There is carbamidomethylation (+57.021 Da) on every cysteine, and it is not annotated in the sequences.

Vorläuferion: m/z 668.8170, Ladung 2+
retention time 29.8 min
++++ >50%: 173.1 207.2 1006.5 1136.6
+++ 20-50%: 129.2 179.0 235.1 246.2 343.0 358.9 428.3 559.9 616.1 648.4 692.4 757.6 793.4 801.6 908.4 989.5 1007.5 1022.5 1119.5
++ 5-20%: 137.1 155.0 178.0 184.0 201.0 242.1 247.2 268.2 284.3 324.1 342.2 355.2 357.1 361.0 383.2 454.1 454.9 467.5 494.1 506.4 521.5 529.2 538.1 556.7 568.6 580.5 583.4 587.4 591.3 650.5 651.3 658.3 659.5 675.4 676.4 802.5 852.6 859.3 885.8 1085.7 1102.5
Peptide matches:
1. SINNDTTYCIK[Label:13C(6)15N(2)] | 99%
Mods: a heavy SILAC label on K11; Molecular formula: C49[13C]6H89N13[15N]2O21S; Theoretical neutral mass: 1335.6220 Da; Precursor error: -1.9 ppm; Matched intensity: 30%; Bond coverage: 9 of 10; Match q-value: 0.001; Protein: Endoribonuclease LACTB2 (LACTB2, Q53H82)
Identified fragments:
m/z 137.1: y1-H2O
m/z 155.0: y1
m/z 173.1: a2
m/z 201.0: b2
m/z 268.2: y2
m/z 428.3: y3
m/z 591.3: y4
m/z 675.4: y5-NH3
m/z 692.4: y5
m/z 793.4: y6
m/z 908.4: y7
m/z 1022.5: y8
m/z 1119.5: y9-NH3
m/z 1136.6: y9

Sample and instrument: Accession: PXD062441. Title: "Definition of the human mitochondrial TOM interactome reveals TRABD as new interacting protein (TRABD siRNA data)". The specimen is from Homo sapiens. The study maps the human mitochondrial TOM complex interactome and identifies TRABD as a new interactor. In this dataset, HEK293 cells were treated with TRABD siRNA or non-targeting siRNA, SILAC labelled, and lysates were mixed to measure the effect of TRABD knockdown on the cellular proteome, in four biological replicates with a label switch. The protease here was trypsin. Instrument: Orbitrap Ascend; fragmentation: HCD. Expect fragment mass errors of up to 0.5 m/z.